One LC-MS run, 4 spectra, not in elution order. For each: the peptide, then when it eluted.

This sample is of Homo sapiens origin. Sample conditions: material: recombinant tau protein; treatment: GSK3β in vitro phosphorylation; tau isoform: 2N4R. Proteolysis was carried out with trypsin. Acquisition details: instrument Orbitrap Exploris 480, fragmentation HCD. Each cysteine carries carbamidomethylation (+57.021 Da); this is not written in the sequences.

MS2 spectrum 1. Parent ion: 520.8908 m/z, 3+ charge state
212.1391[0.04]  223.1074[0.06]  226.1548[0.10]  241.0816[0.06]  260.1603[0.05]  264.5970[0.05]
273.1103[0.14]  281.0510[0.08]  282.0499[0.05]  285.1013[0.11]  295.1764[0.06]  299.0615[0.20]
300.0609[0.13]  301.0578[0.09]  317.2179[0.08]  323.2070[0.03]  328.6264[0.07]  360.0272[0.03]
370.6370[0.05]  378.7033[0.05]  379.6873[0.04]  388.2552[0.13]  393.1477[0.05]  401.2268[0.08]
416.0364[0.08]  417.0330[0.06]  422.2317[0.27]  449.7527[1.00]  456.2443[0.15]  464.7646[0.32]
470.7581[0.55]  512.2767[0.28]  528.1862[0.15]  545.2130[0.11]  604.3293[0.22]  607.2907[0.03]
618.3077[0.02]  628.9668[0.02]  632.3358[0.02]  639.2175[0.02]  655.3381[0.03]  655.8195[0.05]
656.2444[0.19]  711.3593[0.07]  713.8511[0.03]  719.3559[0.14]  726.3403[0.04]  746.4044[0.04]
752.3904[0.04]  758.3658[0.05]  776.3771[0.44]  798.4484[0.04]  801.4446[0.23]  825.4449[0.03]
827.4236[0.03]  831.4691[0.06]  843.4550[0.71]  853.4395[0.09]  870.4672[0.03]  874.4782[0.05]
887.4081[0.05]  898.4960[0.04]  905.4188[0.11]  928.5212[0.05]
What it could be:
#1 M(+15.99)HQDQEGDTDAGLK	probable
Annotated peaks:
mz,ion
264.5970,b4^2+
285.1013,b2
317.2179,y3
328.6264,b5^2+
379.6873,y8-H2O^2+
388.2552,y4
393.1477,b6^2+
528.1862,b4
604.3293,y6
639.2175,b5-NH3
656.2444,b5
719.3559,y7
758.3658,y8-H2O
776.3771,y8
887.4081,y9-H2O
905.4188,y9
tR = 22.9 min

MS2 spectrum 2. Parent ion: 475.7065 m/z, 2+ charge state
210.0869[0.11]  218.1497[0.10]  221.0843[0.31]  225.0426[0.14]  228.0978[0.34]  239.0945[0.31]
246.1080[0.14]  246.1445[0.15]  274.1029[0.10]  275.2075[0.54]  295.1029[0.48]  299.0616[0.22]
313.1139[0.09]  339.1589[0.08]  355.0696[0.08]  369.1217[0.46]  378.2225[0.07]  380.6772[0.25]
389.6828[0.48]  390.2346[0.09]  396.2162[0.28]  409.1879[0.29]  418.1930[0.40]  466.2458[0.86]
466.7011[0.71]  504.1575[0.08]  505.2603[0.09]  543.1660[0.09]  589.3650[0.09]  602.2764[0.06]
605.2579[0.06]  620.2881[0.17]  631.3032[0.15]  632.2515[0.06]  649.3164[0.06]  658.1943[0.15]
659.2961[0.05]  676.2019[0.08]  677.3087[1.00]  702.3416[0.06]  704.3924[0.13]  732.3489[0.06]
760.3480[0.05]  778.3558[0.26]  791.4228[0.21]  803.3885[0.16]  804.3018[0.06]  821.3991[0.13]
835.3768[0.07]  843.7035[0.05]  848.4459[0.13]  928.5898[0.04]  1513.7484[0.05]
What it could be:
#1 DGTGS(+27.99)DDKK	probable
Annotated peaks:
mz,ion
246.1080,a3
274.1029,b3
275.2075,y2
313.1139,b4-H2O
339.1589,y6^2+
380.6772,y7-H2O^2+
389.6828,y7^2+
390.2346,y3
409.1879,y8-H2O^2+
418.1930,y8^2+
466.7011,parent-H2O^2+
505.2603,y4
543.1660,b6-H2O
602.2764,y5-H2O
620.2881,y5
658.1943,b7-H2O
659.2961,y6-H2O
676.2019,b7
677.3087,y6
760.3480,y7-H2O
778.3558,y7
804.3018,b8
835.3768,y8
tR = 3.4 min

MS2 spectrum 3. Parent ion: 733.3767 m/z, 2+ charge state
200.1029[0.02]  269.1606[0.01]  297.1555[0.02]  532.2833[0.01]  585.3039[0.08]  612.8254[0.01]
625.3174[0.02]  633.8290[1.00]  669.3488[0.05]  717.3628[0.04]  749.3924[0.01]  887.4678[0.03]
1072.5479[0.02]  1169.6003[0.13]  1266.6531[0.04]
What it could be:
#1 GAAPPGQK(+42.01)GQANATR	probable
Annotated peaks:
mz,ion
200.1029,b3
269.1606,a4
297.1555,b4
532.2833,y5
585.3039,y11^2+
625.3174,y12-NH3^2+
633.8290,y12^2+
669.3488,y13^2+
717.3628,y7
749.3924,b8
887.4678,y8
1072.5479,y10
1169.6003,y11
1266.6531,y12
tR = 23.5 min

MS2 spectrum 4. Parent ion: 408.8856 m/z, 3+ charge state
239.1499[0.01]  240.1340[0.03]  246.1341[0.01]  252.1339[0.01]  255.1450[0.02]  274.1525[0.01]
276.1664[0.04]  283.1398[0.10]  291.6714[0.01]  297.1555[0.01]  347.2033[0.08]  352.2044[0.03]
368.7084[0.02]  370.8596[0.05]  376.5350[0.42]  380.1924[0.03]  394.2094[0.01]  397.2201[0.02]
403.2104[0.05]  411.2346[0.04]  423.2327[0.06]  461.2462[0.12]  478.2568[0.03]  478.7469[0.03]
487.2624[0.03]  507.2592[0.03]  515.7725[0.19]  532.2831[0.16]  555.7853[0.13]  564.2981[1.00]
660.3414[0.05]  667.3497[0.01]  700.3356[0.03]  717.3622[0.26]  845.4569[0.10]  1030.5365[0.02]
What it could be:
#1 PPGQKGQANATR	confident
Annotated peaks:
mz,ion
246.1341,b5-NH3^2+
252.1339,b3
274.1525,b6-H2O^2+
276.1664,y2
283.1398,int. PGQ
347.2033,y3
376.5350,y11^3+
380.1924,b4
403.2104,parent-NH3^3+
411.2346,int. PGQK
423.2327,y8^2+
461.2462,y4
478.2568,y9-H2O^2+
478.7469,y9-NH3^2+
487.2624,y9^2+
507.2592,y10-NH3^2+
515.7725,y10^2+
532.2831,y5
555.7853,y11-NH3^2+
564.2981,y11^2+
660.3414,y6
700.3356,y7-NH3
717.3622,y7
845.4569,y8
1030.5365,y10
tR = 20.4 min